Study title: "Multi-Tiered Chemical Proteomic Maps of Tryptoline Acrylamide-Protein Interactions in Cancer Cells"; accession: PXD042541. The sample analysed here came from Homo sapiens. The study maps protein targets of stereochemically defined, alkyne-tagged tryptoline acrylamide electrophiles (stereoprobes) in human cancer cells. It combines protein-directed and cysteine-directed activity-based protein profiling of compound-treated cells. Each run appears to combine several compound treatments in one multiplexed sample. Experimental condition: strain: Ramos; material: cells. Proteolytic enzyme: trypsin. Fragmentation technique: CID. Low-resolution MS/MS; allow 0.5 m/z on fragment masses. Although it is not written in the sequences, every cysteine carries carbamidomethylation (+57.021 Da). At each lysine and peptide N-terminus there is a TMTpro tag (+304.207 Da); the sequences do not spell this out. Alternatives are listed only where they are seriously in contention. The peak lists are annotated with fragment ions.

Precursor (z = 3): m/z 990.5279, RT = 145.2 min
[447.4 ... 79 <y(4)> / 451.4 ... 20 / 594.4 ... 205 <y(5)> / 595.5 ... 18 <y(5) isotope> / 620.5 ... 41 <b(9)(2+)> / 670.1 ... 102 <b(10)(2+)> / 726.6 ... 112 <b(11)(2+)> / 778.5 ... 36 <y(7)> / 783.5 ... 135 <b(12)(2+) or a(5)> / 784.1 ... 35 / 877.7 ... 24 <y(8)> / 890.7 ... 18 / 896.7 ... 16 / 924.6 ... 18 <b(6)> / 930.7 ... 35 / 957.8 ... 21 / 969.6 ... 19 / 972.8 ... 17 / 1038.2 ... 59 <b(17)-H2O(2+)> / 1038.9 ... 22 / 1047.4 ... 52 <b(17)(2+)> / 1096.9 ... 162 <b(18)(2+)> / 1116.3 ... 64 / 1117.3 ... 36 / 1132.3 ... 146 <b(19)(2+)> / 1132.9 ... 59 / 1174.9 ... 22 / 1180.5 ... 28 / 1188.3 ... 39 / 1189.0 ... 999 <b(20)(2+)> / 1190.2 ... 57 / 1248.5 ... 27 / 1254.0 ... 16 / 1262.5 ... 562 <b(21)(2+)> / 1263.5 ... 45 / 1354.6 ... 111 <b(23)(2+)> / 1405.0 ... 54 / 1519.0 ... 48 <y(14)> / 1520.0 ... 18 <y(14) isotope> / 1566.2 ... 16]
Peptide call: QHAAVLEEGVLNPETTVVAIFPSPM[+15.9949]
Certainty: 0.95
Elemental formula: C127[13C]7H214N30[15N]2O41S | Calculated mass: 2968.5541 Da | Mass error: +2.6 ppm | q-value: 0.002